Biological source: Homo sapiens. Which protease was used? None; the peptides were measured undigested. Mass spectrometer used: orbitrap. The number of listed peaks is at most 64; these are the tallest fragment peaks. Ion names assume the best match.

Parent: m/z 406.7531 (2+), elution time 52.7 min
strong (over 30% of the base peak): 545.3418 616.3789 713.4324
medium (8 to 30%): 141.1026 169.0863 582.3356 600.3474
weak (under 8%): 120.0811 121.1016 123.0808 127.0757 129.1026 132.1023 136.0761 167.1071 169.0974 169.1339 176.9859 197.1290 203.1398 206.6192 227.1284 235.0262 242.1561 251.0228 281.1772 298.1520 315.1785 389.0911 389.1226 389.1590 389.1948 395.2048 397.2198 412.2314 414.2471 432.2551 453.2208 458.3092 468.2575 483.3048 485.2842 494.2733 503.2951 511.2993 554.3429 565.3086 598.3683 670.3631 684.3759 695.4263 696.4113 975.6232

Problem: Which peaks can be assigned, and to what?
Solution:
y1 +L 132.1023
y2 +A 203.1398
y4 +RV 458.3092
y5 +S 545.3418
y6 +A 616.3789
y7 +P 713.4324
b2 +VP 197.1290
b5 +ASR 511.2993
y6-H2O 598.3683
y7-H2O 695.4263
y7-NH3 696.4113
b5-NH3 494.2733
a2 169.1339
a5 483.3048
int. PA-CO 141.1026
int. PA 169.0974
int. ASR 315.1785
int. PASR 412.2314
int. ASRV 414.2471
int. PASRVA 582.3356

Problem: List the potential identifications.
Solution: VPASRVAL [high]

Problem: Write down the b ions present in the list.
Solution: b2 and b5.

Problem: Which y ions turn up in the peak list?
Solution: y1, y2, y4, y5, y6 and y7.